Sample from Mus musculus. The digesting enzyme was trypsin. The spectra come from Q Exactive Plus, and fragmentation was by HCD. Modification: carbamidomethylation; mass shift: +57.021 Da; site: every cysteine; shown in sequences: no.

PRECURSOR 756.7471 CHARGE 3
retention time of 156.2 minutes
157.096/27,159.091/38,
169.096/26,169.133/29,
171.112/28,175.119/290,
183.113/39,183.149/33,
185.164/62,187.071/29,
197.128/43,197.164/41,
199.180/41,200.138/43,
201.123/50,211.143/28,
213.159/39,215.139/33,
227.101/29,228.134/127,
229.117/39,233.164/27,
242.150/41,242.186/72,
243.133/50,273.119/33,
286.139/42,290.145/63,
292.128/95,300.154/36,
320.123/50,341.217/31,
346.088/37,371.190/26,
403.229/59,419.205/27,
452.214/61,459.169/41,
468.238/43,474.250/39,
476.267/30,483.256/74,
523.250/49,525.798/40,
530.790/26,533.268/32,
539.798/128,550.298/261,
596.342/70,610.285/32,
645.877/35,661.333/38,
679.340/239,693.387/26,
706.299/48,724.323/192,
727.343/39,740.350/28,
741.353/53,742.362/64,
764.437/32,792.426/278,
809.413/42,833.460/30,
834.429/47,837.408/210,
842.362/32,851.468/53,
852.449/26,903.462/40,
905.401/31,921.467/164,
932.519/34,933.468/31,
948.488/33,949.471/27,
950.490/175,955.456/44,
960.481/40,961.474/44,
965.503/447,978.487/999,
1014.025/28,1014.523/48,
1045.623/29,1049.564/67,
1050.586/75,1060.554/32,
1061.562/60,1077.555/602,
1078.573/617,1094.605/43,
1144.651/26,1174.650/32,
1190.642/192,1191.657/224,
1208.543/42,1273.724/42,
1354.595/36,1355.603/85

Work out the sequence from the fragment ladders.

At charge 3+, a precursor m/z of 756.7471 gives a neutral mass of 2267.219 Da.

y ladder from the C-terminus, baseline water + proton = 19.018:
y1 175.119: +156.101 = R
y2 290.145: +115.026 = D
y3 403.229: +113.084 = L/I
y4 550.298: +147.069 = F
y5 679.340: +129.042 = E
y6 792.426: +113.086 = L/I
y7 921.467: +129.041 = E
y8 978.487: +57.020 = G
y9 1077.555: +99.068 = V
y10 1190.642: +113.087 = L/I
Taking the last y ion from MH+ leaves 1077.58 = unidentified residues

b ions, from the N-terminus, starting at a proton (1.007):
b2 242.186: +241.179 = possibly K + L/I (order not shown)
b(n) 693.387: +451.201 = unidentified residues
b(n) 764.437: +71.050 = A
b(n) 851.468: +87.031 = S
b(n) 965.503: +114.035 = N

Given the precursor mass, the b ion at 965.503 and the y ion at 1190.642 break bonds that are 113.09 apart: L/I

Reading, N- to C-terminus: <241.179><451.201>ASNLLVGELEFLDR (unresolved stretches are given as masses). Any L could be I.

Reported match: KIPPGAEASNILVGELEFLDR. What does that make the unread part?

- KI: calculated 241.179, observed 241.179
- PPGAE: calculated 451.207, observed 451.201
Its calculated mass is 2267.216 Da, and the precursor gives 2267.219.

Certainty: firm, 99%
Ions assigned: 157.096: internal VG | 175.119: y(1) | 183.149: internal IP-CO | 185.164: internal LV-CO | 187.071: internal GE | 200.138: internal NI-CO | 201.123: internal LD-CO | 211.143: internal IP | 213.159: internal LV | 215.139: internal EL-CO | 228.134: internal NI | 229.117: internal LD | 242.186: b(2) | 243.133: internal EL | 273.119: y(2)-NH3 | 286.139: internal VGE | 290.145: y(2) | 300.154: internal GEL | 341.217: internal NIL | 403.229: y(3) | 452.214: internal PPGAE | 474.250: b(10)-H2O++ | 483.256: b(10)++ | 523.250: internal PPGAEA | 530.790: b(11)-H2O++ | 533.268: y(4)-NH3 | 539.798: b(11)++ | 550.298: y(4) | 596.342: b(12)++ | 645.877: b(13)++ | 661.333: y(5)-H2O | 679.340: y(5) | 693.387: b(7) | 764.437: b(8) | 792.426: y(6) | 833.460: b(9)-H2O | 834.429: b(9)-NH3 | 851.468: b(9) | 903.462: y(7)-H2O | 921.467: y(7) | 948.488: b(10)-NH3 | 960.481: y(8)-H2O | 965.503: b(10) | 978.487: y(8) | 1014.025: y(19)++ | 1014.523: y(19)++ M+1 | 1061.562: b(11)-NH3 | 1077.555: y(9) | 1174.650: b(12)-NH3 | 1190.642: y(10) | 1273.724: b(13)-NH3